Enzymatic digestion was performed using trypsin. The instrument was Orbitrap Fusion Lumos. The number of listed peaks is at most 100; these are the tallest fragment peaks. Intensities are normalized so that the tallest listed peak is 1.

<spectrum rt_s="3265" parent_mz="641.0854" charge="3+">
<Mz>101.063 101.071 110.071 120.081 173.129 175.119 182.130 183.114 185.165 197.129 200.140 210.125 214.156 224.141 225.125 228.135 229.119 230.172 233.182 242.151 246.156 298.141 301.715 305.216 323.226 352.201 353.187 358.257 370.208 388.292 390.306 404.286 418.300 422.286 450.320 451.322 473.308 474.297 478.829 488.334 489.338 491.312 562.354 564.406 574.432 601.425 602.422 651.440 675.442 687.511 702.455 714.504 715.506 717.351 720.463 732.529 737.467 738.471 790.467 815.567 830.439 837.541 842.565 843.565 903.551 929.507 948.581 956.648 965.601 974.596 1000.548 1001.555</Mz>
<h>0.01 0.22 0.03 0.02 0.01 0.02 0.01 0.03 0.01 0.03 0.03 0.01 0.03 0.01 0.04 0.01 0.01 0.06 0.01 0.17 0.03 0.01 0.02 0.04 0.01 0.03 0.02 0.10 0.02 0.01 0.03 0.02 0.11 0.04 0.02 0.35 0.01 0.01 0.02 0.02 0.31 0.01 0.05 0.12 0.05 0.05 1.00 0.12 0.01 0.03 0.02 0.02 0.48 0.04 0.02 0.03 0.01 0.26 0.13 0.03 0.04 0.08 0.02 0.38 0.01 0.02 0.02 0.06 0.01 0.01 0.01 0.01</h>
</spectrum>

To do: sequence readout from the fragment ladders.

With m/z 641.0854 and charge 3+, the precursor has a neutral mass of 1920.234 Da.

y series (read from the C-terminus; start 19.018, water plus a proton):
y1 451.322: +432.304 = K(+304.21)
y2 564.406: +113.084 = L/I
y3 651.440: +87.034 = S
y4 738.471: +87.031 = S
y5 837.541: +99.070 = V
y6 965.601: +128.060 = Q
Final y -> MH+: 955.64 = residues not identified by this step

b fragments, read from the N-terminus, starting with one proton (1.007):
b1 418.300: +417.293 = L/I with the terminal +304.21
b2 489.338: +71.038 = A
b3 602.422: +113.084 = L/I
b4 715.506: +113.084 = L/I
b5 843.565: +128.059 = Q
b6 956.648: +113.083 = L/I

The peptide [+304.2071]-LALIQLQVSSIK[+304.2071] is the match, with a theoretical mass of 1920.227 Da. These steps cannot tell L from I.

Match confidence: 0.99
Peak annotations: 451.322 [y1]; 564.406 [y2]; 651.440 [y3]; 738.471 [y4]; 837.541 [y5]; 965.601 [y6]; 418.300 [b1]; 489.338 [b2]; 602.422 [b3]; 715.506 [b4]; 843.565 [b5]; 956.648 [b6]; 720.463 [y4-H2O]; 948.581 [y6-NH3]; 474.297 [y6-H2O^2]; 390.306 [a1]; 574.432 [a3]; 687.511 [a4]; 815.567 [a5]; 200.140 [QV-CO internal]; 214.156 [IQ-CO internal]; 228.135 [QV internal]; 242.151 [IQ internal]; 370.208 [QLQ internal]; 101.071 [Imm-Q]; 305.216 [cleaved tag]